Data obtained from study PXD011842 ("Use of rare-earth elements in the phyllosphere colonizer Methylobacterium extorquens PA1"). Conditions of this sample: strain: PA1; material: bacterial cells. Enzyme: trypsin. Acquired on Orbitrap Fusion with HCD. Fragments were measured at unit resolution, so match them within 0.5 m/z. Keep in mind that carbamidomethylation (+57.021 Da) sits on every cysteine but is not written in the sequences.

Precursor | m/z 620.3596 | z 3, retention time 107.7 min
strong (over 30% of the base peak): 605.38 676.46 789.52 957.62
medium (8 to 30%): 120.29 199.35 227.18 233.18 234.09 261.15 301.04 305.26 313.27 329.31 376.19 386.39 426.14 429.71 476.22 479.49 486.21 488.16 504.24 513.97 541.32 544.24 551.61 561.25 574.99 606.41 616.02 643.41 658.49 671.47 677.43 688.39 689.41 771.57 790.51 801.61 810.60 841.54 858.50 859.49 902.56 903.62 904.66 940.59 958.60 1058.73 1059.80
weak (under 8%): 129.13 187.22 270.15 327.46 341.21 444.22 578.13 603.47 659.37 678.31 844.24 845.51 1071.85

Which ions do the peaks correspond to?
305.26 is y3 +ASK, 504.24 is y5 +QA, 605.38 is y6 +T, 676.46 is y7 +A, 789.52 is y8 +L, 902.56 is y9 +L, 1058.73 is y11 +GV, 261.15 is b2 +IF, 688.39 is b6, 801.61 is b7 +L, 858.50 is b8 +G, 957.62 is b9 +V, 479.49 is b9^2, 129.13 is y1-H2O, 486.21 is y5-H2O, 841.54 is b8-NH3, 233.18 is a2, 376.19 is y4 or b3, 120.29 is Imm-F, 606.41 is y6 M+1, 677.43 is y7 M+1, 790.51 is y8 M+1, 958.60 is b9 M+1, 1059.80 is y11 M+1

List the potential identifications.
IFDVNVLGVLLATQAASK
Match probability: 99%
Other possibilities: n/a